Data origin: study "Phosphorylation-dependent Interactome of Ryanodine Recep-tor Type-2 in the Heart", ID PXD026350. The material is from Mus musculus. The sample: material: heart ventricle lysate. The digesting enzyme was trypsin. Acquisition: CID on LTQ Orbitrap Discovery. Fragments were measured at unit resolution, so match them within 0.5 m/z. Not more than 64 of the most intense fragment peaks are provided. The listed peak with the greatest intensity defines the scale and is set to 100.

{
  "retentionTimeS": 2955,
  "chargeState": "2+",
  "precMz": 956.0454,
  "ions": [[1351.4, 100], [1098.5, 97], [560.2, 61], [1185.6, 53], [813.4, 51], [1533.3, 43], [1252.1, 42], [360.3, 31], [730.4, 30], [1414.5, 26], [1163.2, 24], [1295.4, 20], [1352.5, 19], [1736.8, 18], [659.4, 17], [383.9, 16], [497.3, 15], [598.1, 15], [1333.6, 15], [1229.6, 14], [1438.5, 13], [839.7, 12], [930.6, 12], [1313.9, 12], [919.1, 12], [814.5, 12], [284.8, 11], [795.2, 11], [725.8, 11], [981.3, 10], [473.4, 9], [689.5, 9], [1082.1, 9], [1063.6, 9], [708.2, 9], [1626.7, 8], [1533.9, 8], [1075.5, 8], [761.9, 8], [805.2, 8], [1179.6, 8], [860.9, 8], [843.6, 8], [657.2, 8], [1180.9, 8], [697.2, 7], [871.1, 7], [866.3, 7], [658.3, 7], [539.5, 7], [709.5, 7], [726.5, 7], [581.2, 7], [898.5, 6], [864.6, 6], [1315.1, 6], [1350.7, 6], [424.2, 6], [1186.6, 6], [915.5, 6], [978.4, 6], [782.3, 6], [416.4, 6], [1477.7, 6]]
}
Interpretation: [Carbamidomethyl]-NIVLTQSPASLAVSLGQR
Certainty: fair
Precursor neutral mass: 1910.076 Da
Interpreted peaks:
b2	284.8
y3	360.3
b3	383.9
y4	473.4
b4	497.3
y5	560.2
b5-NH3	581.2
b5	598.1
y13(2+)	657.2
y6	659.4
b6-H2O or y14(2+)	708.2
b6	726.5
y7	730.4
b7-H2O	795.2
b7	813.4
b7 13C	814.5
y8	843.6
y9	930.6
b9	981.3
y11	1098.5
y12	1185.6
y12 13C	1186.6
y13	1313.9
b13-H2O	1333.6
b13	1351.4
b13 13C	1352.5
y14	1414.5
b14	1438.5
b15-H2O	1533.9
y16	1626.7
b17	1736.8